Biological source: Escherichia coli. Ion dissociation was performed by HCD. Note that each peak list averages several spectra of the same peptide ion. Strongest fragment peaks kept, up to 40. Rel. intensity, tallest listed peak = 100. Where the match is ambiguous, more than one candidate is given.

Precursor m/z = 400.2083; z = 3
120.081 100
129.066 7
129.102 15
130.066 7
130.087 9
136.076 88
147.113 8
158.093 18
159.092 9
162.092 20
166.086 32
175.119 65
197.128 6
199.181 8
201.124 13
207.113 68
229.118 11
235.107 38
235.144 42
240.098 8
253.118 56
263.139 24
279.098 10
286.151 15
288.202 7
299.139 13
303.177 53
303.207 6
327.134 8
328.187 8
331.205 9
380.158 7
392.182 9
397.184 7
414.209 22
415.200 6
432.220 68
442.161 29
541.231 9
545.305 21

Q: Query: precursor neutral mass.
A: Neutral mass = 3 × (m/z − 1.00728) = 1197.603 Da.

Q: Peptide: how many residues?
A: 9 amino acid residues.

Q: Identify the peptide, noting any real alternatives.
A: VYYDLLEQR, confident, 99%

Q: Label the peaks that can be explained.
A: 136.076 is Y immonium | 158.093 is y1-17 | 175.119 is y1 | 201.124 is internal DL-28 | 229.118 is internal DL | 235.144 is a2 | 263.139 is b2 | 279.098 is internal YD | 286.151 is y2-17 | 299.139 is internal YY-28 | 303.177 is y2 | 327.134 is internal YY | 392.182 is internal YDL | 414.209 is y3-18 | 432.220 is y3 | 442.161 is internal YYD | 541.231 is b4 | 545.305 is y4

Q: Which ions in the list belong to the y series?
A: y1, y2, y3 and y4.

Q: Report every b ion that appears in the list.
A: b2 and b4.

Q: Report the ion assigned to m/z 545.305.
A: You are looking at y4 at m/z 545.305, which corresponds to the last 4 residues (LEQR), charge 1+.

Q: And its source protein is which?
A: 2-oxoglutarate dehydrogenase E1 component (sucA, P0AFG3), residues 824 to 832.